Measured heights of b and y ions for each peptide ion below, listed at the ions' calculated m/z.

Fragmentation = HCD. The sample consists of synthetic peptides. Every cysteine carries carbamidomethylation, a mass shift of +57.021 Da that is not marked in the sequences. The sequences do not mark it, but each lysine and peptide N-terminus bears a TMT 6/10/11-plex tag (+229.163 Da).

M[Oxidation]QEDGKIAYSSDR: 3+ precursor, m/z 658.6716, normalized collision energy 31
175.119 / 0.510 [y1],
464.210 / 0.030 [y4],
505.264 / 0.010 [b2],
582.310 / 0.070 [b6(2+)],
584.830 / 0.020 [y8(2+)],
613.341 / 1.000 [y9(2+)],
627.273 / 0.020 [y5],
634.307 / 0.030 [b3],
638.852 / 0.070 [b7(2+)],
670.854 / 0.090 [y10(2+)],
674.371 / 0.100 [b8(2+)],
698.310 / 0.060 [y6],
735.375 / 0.040 [y11(2+)],
749.334 / 0.230 [b4],
755.902 / 0.070 [b9(2+)],
799.405 / 0.130 [y12(2+)],
811.394 / 0.040 [y7],
842.934 / 0.020 [b11(2+)],
900.448 / 0.410 [b12(2+)]

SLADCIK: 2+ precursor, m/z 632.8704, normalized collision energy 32
317.202 / 0.480 [b1],
376.276 / 0.940 [y1],
430.286 / 0.270 [b2],
501.323 / 0.260 [b3],
616.350 / 1.000 [b4],
649.390 / 0.790 [y3],
764.417 / 0.350 [y4],
776.381 / 0.200 [b5],
835.455 / 0.380 [y5],
889.465 / 0.290 [b6],
948.539 / 0.240 [y6]

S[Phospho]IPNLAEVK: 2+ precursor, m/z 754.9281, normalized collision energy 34
376.276 / 0.560 [y1],
397.169 / 0.570 [b1],
475.344 / 0.420 [y2],
500.305 / 0.080 [y7(2+)],
510.253 / 0.060 [b2],
556.847 / 0.020 [y8(2+)],
604.387 / 0.240 [y3],
607.305 / 0.010 [b3],
675.424 / 0.290 [y4],
721.348 / 0.050 [b4],
788.508 / 0.110 [y5],
834.432 / 0.040 [b5],
902.551 / 0.050 [y6],
905.469 / 0.030 [b6],
999.604 / 1.000 [y7],
1034.512 / 0.030 [b7],
1112.688 / 0.120 [y8],
1133.581 / 0.020 [b8]